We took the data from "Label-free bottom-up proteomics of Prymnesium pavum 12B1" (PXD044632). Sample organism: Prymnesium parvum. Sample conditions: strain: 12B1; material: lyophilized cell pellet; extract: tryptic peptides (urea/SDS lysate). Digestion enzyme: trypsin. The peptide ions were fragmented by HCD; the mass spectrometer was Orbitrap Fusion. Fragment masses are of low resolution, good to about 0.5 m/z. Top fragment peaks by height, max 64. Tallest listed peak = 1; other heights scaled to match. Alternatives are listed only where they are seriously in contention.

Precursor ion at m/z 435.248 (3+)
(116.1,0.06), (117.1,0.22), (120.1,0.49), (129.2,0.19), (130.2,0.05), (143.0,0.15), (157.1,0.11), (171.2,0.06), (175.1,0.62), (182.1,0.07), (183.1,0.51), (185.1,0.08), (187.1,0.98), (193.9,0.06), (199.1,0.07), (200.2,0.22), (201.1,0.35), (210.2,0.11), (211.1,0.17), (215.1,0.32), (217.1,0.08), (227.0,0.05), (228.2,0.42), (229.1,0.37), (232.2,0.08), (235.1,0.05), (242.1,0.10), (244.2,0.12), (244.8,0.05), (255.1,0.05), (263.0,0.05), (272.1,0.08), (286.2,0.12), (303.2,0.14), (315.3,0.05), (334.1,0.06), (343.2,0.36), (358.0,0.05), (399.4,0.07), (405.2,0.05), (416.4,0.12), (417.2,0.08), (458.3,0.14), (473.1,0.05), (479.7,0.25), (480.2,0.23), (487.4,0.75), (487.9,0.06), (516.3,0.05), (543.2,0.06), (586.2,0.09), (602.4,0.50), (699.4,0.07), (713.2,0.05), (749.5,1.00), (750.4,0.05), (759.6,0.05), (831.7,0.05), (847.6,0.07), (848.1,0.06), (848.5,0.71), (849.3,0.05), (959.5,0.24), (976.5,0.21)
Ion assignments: 120.1 F immonium, 157.1 y1-H2O, 175.1 y1, 201.1 a2, 211.1 b2-H2O, 244.2 y4++, 286.2 y2-NH3, 303.2 y2, 399.4 y3-NH3, 416.4 y3, 479.7 y8-H2O++, 487.4 y4, 602.4 y5, 749.5 y6, 750.4 y6 M+1, 848.5 y7, 959.5 y8-NH3, 976.5 y8
Likeliest peptide: IDVQVFDALKR (prob. 99%)
PTMs: none
Chemical formula: C59H98N16O17
Matched intensity: 49%
Cleavages seen: 8 of 10
From protein: Probable threonine--tRNA ligase, cytoplasmic (AB1Y20_004623, A0AB34IZL9)
Location: 586-596
Protein's organism: Prymnesium parvum